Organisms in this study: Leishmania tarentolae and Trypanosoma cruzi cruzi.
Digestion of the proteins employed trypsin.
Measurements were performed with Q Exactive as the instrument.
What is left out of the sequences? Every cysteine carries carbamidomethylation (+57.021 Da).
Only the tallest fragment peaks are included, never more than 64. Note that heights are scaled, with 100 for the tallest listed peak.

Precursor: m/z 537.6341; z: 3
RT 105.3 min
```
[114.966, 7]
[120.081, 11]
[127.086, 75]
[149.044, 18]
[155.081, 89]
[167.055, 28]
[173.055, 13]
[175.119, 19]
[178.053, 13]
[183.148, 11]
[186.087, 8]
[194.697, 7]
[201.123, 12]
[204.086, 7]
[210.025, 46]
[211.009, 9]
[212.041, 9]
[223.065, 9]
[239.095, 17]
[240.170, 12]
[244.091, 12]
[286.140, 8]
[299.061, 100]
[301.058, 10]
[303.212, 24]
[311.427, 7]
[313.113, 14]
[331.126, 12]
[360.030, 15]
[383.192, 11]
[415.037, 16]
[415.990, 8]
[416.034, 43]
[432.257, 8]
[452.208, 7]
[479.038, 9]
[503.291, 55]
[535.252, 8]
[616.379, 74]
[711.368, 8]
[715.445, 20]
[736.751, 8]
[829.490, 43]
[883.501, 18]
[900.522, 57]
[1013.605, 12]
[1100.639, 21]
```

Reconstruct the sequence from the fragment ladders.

The precursor sits at m/z 537.6341 with charge 3+, so the neutral mass is 1609.880 Da.

From a start of water plus a proton (19.018), the y ions read from the C-terminal end:
y1 175.119: +156.101 = R
y2 303.212: +128.093 = K
y3 432.257: +129.045 = E
y4 503.291: +71.034 = A
y5 616.379: +113.088 = L/I
y6 715.445: +99.066 = V
y7 829.490: +114.045 = N
y8 900.522: +71.032 = A
y9 1013.605: +113.083 = L/I
y10 1100.639: +87.034 = S
Mass difference, last y ion to MH+: 510.25 = unidentified residues

We read the b series from the N-terminus, starting from a proton (1.007):
b2 155.081: +154.074 = a gap, perhaps G + P
b4 383.192: +228.111 = a gap, perhaps D + L/I, or E + V, or M + P
b 711.368: +328.176 = unidentified residues

Across the two ladders, b 383.192 to the complement of y 1100.639: 128.06 = a gap, perhaps Q, or A + G

These steps get as far as (154.074 Da)(228.111 Da)(128.06 Da)SLANVLAEKR, leaving the gaps open. Any L could be I.

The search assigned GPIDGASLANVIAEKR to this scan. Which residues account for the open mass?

- GP: calculated 154.074, observed 154.074
- ID: calculated 228.111, observed 228.111
- GA: calculated 128.059, observed 128.06
Calculated mass 1609.879 Da; observed 1609.880 Da.

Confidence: firm, 99%
Ion assignments:
  127.086 a2
  155.081 b2
  173.055 internal-DG
  175.119 y1
  186.087 internal-AN
  201.123 internal-SL
  240.170 a3
  244.091 internal-DGA
  286.140 internal-IDG
  303.212 y2
  331.126 internal-DGAS
  383.192 b4
  432.257 y3
  503.291 y4
  616.379 y5
  711.368 b8
  715.445 y6
  829.490 y7
  883.501 y8-NH3
  900.522 y8
  1013.605 y9
  1100.639 y10